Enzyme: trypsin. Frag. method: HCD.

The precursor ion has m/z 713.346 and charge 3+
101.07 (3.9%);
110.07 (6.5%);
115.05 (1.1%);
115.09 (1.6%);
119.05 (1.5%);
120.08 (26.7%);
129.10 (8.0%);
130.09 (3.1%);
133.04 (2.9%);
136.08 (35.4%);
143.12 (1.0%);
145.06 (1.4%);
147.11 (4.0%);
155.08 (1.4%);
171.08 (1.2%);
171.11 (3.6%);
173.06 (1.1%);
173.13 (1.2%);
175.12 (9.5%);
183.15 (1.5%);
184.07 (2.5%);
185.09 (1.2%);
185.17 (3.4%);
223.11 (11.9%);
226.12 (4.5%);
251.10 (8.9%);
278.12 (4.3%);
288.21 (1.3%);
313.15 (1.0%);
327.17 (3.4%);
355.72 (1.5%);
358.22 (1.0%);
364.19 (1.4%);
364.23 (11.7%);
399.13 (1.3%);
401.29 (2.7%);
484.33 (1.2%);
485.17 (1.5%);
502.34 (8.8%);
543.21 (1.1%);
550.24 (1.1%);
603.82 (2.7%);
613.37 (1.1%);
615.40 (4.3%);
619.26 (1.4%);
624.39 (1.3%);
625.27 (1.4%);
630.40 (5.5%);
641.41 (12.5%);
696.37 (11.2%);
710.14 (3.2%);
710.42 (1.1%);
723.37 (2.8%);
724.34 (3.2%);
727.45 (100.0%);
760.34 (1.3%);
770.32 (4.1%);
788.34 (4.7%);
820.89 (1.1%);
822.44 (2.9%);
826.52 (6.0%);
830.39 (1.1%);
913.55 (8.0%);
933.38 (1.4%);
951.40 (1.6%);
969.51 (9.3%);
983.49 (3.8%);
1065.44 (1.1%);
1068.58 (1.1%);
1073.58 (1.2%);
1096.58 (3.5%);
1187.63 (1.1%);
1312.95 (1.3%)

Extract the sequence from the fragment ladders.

Precursor m/z 713.346, charge 3+, neutral mass 2137.016 Da.

y series, C-terminal end first, starting from the mass of water plus a proton (19.018):
y1 175.12: +156.10 = R
y2 288.21: +113.09 = L/I
y3 401.29: +113.08 = L/I
y4 502.34: +101.05 = T
y5 630.40: +128.06 = Q
y6 727.45: +97.05 = P
y7 826.52: +99.07 = V
y8 913.55: +87.03 = S
y9 1073.58: +160.03 = C(+57.02)
y10 1187.63: +114.05 = N
The gap from the last y ion to the whole peptide (MH+) is 950.39, which corresponds to unidentified residues

Beginning at a proton (1.007), read the b ions from the N-terminus:
b2 251.10: +250.09 = a gap, perhaps S + Y
b3 364.19: +113.09 = L/I
b 625.27: +261.08 = a gap, perhaps C(+57.02) + T, or M(+15.99) + N
b 788.34: +163.07 = Y
b 951.40: +163.06 = Y
b 1065.44: +114.04 = N

Partial sequence: [250.09]L[261.08]YYNC[+57.0215]SVPQTLLR. Leu and Ile weigh the same, so both are written L.

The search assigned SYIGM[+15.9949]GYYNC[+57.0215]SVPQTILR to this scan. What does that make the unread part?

250.09 Da is SY, whose residues add up to 250.095.
261.08 Da is GM[+15.9949]G, whose residues add up to 261.078.
Whole peptide: calculated 2136.997 Da, measured 2137.016.

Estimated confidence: confident, 99%
Peak assignments:
imm. Q 101.07
imm. C(cam) 133.04
imm. Y 136.08
int IG-CO 143.12
int IG 171.11
y1+ 175.12
a2+ 223.11
int PQ 226.12
b2+ 251.10
int YN 278.12
y2+ 288.21
int PQT 327.17
y6-NH3++ 355.72
b3+ 364.19
y6++ 364.23
y3+ 401.29
y4-H2O+ 484.33
y4+ 502.34
b5-H2O+ 550.24
y5-NH3+ 613.37
b6+ 625.27
y5+ 630.40
y6-NH3+ 710.42
b7-CH4SO+ 724.34
y6+ 727.45
a7+ 760.34
b7-H2O+ 770.32
b7+ 788.34
y7+ 826.52
y8+ 913.55
b8-H2O+ 933.38
b8+ 951.40
b9+ 1065.44
y9+ 1073.58
y10+ 1187.63